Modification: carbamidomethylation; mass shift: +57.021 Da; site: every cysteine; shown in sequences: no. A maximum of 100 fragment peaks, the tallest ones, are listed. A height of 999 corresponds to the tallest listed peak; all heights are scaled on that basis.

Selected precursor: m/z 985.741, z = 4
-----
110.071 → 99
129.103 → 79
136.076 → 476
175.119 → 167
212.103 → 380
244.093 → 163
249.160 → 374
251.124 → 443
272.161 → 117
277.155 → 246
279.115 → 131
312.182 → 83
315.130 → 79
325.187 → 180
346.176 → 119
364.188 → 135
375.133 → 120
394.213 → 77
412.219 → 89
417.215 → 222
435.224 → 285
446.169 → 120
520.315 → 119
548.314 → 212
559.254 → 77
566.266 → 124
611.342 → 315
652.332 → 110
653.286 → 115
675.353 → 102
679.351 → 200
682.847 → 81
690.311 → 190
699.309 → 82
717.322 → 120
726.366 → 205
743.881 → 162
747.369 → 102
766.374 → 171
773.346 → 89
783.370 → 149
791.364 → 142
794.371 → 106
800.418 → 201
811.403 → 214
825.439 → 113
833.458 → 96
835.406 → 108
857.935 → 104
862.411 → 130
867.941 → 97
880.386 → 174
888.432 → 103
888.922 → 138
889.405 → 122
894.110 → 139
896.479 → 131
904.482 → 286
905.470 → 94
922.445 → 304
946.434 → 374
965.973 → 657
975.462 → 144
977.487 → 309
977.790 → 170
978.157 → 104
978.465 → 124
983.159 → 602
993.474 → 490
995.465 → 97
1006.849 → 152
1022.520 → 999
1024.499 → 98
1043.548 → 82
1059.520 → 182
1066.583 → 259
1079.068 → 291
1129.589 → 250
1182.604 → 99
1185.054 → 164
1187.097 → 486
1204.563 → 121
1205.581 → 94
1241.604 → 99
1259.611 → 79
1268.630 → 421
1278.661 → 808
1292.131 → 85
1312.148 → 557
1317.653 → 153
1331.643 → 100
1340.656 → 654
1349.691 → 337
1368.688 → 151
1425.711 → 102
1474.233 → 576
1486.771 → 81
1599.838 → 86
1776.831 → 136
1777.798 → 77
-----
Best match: IYSALMDQAPNLSYDTIISEDLHAPDGLAVDWIHR (99%)
Calculated mass: 3938.9149 Da
Backbone bonds with an ion: 29 of 34
From protein: Low-density lipoprotein receptor (Ldlr, P35951)
Protein's organism: Mus musculus
Order not fixed by the main ion series: I1-Y2, S19-E20, P25-D26, G27-L28, W32-I33
Matched peaks:
175.119,y1
312.182,y2
611.342,y4
726.366,y5
825.439,y6
896.479,y7
1066.583,y9
1278.661,y11
1349.691,y12
675.353,y12++
1486.771,y13
743.881,y13++
1599.838,y14
800.418,y14++
857.935,y15++
965.973,y17++
1022.520,y18++
1079.068,y19++
1129.589,y20++
1187.097,y21++
1268.630,y22++
1312.148,y23++
1368.688,y24++
1425.711,y25++
1474.233,y26++
983.159,y26+++
1006.849,y27+++
277.155,b2
364.188,b3
435.224,b4
548.314,b5
679.351,b6
794.371,b7
922.445,b8
993.474,b9
1204.563,b11
1317.653,b12
1331.643,b24++
1259.611,y22-H2O++
346.176,b3-H2O
417.215,b4-H2O
975.462,b9-H2O
249.160,a2
520.315,a5
212.103,int(PN)
244.093,int(DQ)
272.161,int(SAL)
315.130,int(DQA)
325.187,int(PNL)
375.133,int(MDQ)
412.219,int(PNLS)
446.169,int(MDQA)
690.311,int(PNLSYD)
110.071,Imm-H
136.076,Imm-Y

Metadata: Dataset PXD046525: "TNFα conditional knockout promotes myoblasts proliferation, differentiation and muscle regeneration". This one is from Mus musculus. Digestion enzyme: trypsin. Spectra were acquired by HCD fragmentation; the instrument was Orbitrap Exploris 480.